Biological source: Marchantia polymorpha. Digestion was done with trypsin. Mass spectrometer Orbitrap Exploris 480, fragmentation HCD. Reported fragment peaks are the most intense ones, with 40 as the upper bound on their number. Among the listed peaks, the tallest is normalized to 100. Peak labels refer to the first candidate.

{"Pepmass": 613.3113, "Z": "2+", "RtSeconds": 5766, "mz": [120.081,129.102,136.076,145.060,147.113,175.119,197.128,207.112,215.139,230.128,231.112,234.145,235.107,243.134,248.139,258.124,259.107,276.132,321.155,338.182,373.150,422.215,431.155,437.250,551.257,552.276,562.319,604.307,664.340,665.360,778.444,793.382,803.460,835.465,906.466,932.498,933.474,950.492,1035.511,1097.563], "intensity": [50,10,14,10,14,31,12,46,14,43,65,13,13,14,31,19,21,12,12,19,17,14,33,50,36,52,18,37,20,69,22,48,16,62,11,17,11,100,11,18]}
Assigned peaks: 120.081 [imm(F)] | 136.076 [imm(Y)] | 175.119 [y1] | 248.139 [a2] | 258.124 [b2-18] | 259.107 [b2-17] | 276.132 [b2] | 321.155 [y2-17] | 338.182 [y2] | 373.150 [b3-18] | 431.155 [b4-17] | 437.250 [y3] | 552.276 [y4] | 604.307 [p-18^2] | 665.360 [y5] | 778.444 [y6] | 835.465 [y7] | 933.474 [y8-17] | 950.492 [y8] | 1097.563 [y9]
Interpretation: QFN[Deamidated]GLLDVYR
Match probability: 99%
Error: -4.8 ppm
Explained intensity: 60%
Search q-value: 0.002
Observed mass: 1224.608 Da